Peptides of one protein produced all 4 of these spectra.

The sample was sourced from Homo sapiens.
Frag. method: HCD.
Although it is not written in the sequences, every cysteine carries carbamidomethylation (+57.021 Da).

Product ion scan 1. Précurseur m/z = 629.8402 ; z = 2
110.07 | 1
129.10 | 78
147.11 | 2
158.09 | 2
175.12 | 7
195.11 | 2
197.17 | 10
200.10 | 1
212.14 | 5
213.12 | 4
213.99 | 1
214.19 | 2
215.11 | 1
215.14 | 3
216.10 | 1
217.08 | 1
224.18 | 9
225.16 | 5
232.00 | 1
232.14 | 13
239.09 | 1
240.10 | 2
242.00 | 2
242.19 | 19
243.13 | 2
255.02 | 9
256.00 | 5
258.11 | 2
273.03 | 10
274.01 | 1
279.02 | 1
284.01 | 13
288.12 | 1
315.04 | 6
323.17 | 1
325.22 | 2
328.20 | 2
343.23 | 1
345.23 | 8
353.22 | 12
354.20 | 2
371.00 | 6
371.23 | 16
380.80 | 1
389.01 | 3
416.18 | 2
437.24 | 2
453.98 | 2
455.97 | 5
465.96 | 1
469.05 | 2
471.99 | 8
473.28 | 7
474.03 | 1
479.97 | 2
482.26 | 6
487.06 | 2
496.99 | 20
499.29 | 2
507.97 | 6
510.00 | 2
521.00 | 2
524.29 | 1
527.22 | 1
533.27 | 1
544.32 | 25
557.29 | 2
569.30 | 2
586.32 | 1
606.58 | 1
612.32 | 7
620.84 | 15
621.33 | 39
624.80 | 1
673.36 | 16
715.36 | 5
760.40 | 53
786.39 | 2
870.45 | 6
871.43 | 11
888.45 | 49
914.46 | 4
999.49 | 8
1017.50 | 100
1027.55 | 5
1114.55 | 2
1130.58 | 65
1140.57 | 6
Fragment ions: y1 +R = 175.12 | y2 +G = 232.14 | y3 +L = 345.23 | y4 +Q = 473.28 | y5 +A = 544.32 | y6 +E = 673.36 | y7 +S = 760.40 | y8 +Q = 888.45 | y9 +E = 1017.50 | y10 +L = 1130.58 | b2 +KL = 242.19 | b3 +E = 371.23 | b4 +Q = 499.29 | b5 +S = 586.32 | b6 +E = 715.36 | b7 +A = 786.39 | b8 +Q = 914.46 | b9 +L = 1027.55 | y1-NH3 = 158.09 | y2-NH3 = 215.11 | y3-NH3 = 328.20 | y8-H2O = 870.45 | y8-NH3 = 871.43 | y9-H2O = 999.49 | y10-NH3^2 = 557.29 | b2-H2O = 224.18 | b2-NH3 = 225.16 | b3-H2O = 353.22 | b3-NH3 = 354.20 | b4-NH3 = 482.26 | b5-NH3 = 569.30 | a2 = 214.19 | a3 = 343.23 | precursor-H2O^2 = 620.84 | precursor-NH3^2 = 621.33 | int. AQ = 200.10 | int. LE-CO = 215.14 | int. QS = 216.10 | int. SE = 217.08 | int. EQ-H2O = 240.10 | int. LE = 243.13 | int. EQ = 258.11 | int. SEA = 288.12 | int. QSEA = 416.18
Top candidate: KLEQSEAQLGR (prob. 99%)

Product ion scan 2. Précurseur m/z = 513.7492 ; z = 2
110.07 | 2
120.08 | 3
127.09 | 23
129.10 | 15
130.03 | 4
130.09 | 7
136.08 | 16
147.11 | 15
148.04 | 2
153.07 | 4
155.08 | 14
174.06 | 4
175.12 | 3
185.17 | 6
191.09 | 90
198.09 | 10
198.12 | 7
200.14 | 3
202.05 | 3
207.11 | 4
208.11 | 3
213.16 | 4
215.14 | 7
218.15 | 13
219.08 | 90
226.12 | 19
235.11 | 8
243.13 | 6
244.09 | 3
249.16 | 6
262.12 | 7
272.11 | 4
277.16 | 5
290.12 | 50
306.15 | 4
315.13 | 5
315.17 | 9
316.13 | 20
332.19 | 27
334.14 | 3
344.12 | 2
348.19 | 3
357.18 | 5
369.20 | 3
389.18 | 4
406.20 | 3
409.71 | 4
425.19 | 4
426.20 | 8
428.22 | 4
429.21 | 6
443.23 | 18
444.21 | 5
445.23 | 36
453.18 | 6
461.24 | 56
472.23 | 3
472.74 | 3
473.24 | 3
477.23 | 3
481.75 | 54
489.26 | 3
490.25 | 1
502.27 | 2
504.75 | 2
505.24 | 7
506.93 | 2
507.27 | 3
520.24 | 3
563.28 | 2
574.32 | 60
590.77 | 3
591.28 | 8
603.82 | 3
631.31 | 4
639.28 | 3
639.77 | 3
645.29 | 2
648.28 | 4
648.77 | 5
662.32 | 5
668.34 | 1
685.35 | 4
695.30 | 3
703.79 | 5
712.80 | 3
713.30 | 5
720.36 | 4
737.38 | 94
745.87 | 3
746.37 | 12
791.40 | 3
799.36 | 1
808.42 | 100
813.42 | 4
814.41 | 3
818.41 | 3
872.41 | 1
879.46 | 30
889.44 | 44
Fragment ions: y1 +K = 147.11 | y2 +A = 218.15 | y3 +N = 332.19 | y4 +E = 461.24 | y5 +I = 574.32 | y6 +Y = 737.38 | y6^2 = 369.20 | y7 +A = 808.42 | y8 +A = 879.46 | b2 +M[+15.9949]A = 219.08 | b3 +A = 290.12 | b4 +Y = 453.18 | y1-H2O = 129.10 | y1-NH3 = 130.09 | y2-H2O = 200.14 | y3-NH3 = 315.17 | y4-H2O = 443.23 | y4-NH3 = 444.21 | y6-NH3 = 720.36 | b2-CH4SO = 155.08 | b3-CH4SO = 226.12 | b3-H2O = 272.11 | b4-CH4SO = 389.18 | b5-CH4SO = 502.27 | b6-CH4SO = 631.31 | a2 = 191.09 | a3 = 262.12 | a4 = 425.19 | precursor-CH4SO^2 = 481.75 | precursor-H2O^2 = 504.75 | precursor-NH3^2 = 505.24 | int. AY-CO = 207.11 | int. IE-CO = 215.14 | int. AY = 235.11 | int. IE = 243.13 | int. EN = 244.09 | int. YI-CO = 249.16 | int. YI = 277.16 | int. AAY = 306.15 | int. ENA = 315.13 | int. AYI = 348.19 | int. IEN = 357.18 | int. YIE = 406.20 | int. IENA = 428.22 | int. AYIE = 477.23 | int. YIEN = 520.24 | immonium Y = 136.08
Top candidate: M[+15.9949]AAYIENAK (prob. 99%)

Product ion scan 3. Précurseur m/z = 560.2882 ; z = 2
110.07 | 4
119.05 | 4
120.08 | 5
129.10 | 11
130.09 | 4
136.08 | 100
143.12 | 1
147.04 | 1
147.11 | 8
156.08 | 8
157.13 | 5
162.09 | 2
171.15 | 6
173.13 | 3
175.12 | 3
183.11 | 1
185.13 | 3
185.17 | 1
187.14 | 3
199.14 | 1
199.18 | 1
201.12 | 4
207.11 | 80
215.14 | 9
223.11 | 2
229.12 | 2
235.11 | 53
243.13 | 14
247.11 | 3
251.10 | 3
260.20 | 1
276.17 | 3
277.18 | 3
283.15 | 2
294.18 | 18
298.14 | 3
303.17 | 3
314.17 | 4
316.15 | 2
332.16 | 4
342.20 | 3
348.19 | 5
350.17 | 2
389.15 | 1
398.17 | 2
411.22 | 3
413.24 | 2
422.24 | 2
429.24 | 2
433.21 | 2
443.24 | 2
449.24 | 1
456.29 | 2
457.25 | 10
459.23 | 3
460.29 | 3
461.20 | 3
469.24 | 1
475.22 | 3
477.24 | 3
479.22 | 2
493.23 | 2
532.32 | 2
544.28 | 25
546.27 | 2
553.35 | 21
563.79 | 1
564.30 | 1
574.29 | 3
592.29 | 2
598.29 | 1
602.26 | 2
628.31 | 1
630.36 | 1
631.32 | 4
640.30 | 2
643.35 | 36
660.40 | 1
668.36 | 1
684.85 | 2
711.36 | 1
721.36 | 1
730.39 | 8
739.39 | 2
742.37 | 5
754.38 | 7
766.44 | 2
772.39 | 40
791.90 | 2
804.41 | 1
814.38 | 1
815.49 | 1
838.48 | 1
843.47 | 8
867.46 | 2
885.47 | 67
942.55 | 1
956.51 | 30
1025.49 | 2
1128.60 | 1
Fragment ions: y1 +K = 147.11 | y2 +F = 294.18 | y3 +Y = 457.25 | y4 +S = 544.28 | y5 +V = 643.35 | y6 +E = 772.39 | y7 +L = 885.47 | y7^2 = 443.24 | y8 +A = 956.51 | b2 +YA = 235.11 | b3 +L = 348.19 | b4 +E = 477.24 | y1-H2O = 129.10 | y1-NH3 = 130.09 | y2-H2O = 276.17 | y6-H2O = 754.38 | y7-H2O = 867.46 | a2 = 207.11 | a4 = 449.24 | int. AL-CO = 157.13 | int. AL = 185.13 | int. EV-CO = 201.12 | int. LE-CO = 215.14 | int. SY-CO = 223.11 | int. EV = 229.12 | int. LE = 243.13 | int. SY = 251.10 | int. EVS-H2O = 298.14 | int. ALE = 314.17 | int. EVS = 316.15 | int. VSY-H2O = 332.16 | int. LEV = 342.20 | int. VSY = 350.17 | int. SYF = 398.17 | int. ALEV = 413.24 | int. LEVS = 429.24 | int. EVSY = 479.22 | immonium F = 120.08 | immonium Y = 136.08
Top candidate: YALEVSYFK (prob. 99%)

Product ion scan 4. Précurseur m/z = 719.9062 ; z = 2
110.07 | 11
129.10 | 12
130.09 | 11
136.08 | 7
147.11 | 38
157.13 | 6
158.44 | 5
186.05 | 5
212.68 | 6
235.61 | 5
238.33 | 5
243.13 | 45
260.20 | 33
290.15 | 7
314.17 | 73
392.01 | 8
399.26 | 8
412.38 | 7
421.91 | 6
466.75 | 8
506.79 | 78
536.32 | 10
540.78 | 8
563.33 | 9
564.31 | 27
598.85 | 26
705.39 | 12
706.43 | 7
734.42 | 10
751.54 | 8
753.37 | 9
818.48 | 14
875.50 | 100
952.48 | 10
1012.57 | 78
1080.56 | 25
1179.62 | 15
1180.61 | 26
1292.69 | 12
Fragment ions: y1 +K = 147.11 | y2 +I = 260.20 | y6 = 705.39 | y7 +L = 818.48 | y8 +G = 875.50 | y9 +H = 1012.57 | y9^2 = 506.79 | y10^2 +I = 563.33 | y11^2 +A = 598.85 | b2 +IE = 243.13 | b3 +A = 314.17 | b5 +IH = 564.31 | b7 +GL = 734.42 | b9 +MS = 952.48 | b10 +Q = 1080.56 | b10^2 = 540.78 | b11 +V = 1179.62 | b12 +I = 1292.69 | y1-H2O = 129.10 | y1-NH3 = 130.09 | immonium H = 110.07
Top candidate: IEAIHGLMSQVIK (prob. 99%)

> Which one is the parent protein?
COP9 signalosome complex subunit 5 (COPS5, Q92905).

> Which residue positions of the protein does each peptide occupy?
MAAYIENAK (117-125), YALEVSYFK (222-230), KLEQSEAQLGR (272-282), IEAIHGLMSQVIK (312-324).

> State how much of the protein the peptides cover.
Of 334 residues, they cover 42 (13%).